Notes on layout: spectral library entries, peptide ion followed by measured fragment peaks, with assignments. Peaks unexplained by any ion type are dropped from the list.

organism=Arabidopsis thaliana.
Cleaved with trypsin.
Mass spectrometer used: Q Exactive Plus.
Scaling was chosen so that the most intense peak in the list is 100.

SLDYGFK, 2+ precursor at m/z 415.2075
60.045 9 a(1)
84.081 7 Imm-K-NH3
86.097 100 Imm-L/I
120.081 21 Imm-F
129.102 10 y(1)-H2O
130.086 6 y(1)-NH3
136.076 4 Imm-Y
147.113 15 y(1)
173.128 73 a(2)
177.101 2 internal GF-CO
201.123 11 b(2)
205.097 1 internal GF
229.118 2 internal LD
251.102 3 internal DY-CO
279.097 3 internal DY
294.181 5 y(2)
316.150 2 b(3)
333.190 2 y(3)-H2O
336.119 7 internal DYG
351.203 6 y(3)
514.265 11 y(4)
629.292 25 y(5)
Conf.: 98%

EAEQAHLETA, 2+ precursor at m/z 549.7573
84.045 60 Imm-E-H2O
86.097 72 Imm-L/I
90.055 45 y(1)
101.071 28 Imm-Q
102.055 90 a(1)
110.072 44 Imm-H
173.093 87 a(2)
183.076 75 b(2)-H2O
191.103 100 y(2)
201.087 27 b(2)
312.119 31 b(3)-H2O
322.190 17 internal AHL
380.192 15 internal HLE
440.179 14 b(4)-H2O
451.232 15 internal AHLE
570.283 17 y(5)
641.328 24 y(6)
648.269 30 b(6)-H2O
751.370 17 y(7)-H2O
761.358 27 b(7)-H2O
769.380 15 y(7)
779.373 17 b(7)
880.418 16 y(8)-H2O
890.394 35 b(8)-H2O
908.406 20 b(8)
969.454 22 y(9)
970.462 22 y(9) isotope
Conf.: 99%